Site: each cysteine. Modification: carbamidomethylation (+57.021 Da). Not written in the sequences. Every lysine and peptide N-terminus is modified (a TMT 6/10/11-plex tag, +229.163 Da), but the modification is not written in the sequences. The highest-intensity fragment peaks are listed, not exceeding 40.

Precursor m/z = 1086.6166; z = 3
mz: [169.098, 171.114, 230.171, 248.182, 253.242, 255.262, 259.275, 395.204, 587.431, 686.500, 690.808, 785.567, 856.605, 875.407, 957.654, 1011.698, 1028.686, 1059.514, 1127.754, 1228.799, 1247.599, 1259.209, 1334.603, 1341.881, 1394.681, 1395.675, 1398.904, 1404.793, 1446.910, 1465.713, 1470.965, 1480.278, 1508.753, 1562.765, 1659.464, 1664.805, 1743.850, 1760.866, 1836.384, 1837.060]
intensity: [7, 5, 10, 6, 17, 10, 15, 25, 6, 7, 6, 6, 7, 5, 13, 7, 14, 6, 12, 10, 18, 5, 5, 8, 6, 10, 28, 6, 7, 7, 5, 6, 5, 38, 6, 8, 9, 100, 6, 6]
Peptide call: KVVATAVTLGVPTPAFSTALAFFDGYR
Reliability: 0.99
Theoretical neutral mass: 3256.8266 Da | Precursor error: +0.4 ppm | Cleavages seen: 18 of 26 | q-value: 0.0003 | From protein: 6-phosphogluconate dehydrogenase, decarboxylating (MGAL_10B021916, A0A8B6H4C2) | Location: 454-480 | Observed mass: 3256.828 Da
Assigned peaks:
169.098: int PA
171.114: int VA
230.171: intact tag
395.204: y3
587.431: b1
686.500: b2
785.567: b3
856.605: b4
875.407: y7
957.654: b5
1028.686: b6
1059.514: y9
1127.754: b7
1228.799: b8
1247.599: y11
1341.881: b9
1394.681: y12
1398.904: b10
1465.713: y13
1562.765: y14
1743.850: y16-NH3
1760.866: y16

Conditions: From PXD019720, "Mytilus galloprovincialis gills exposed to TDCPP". The biological material was derived from Mytilus galloprovincialis. Digestion: trypsin. The instrument used was LTQ Orbitrap Elite.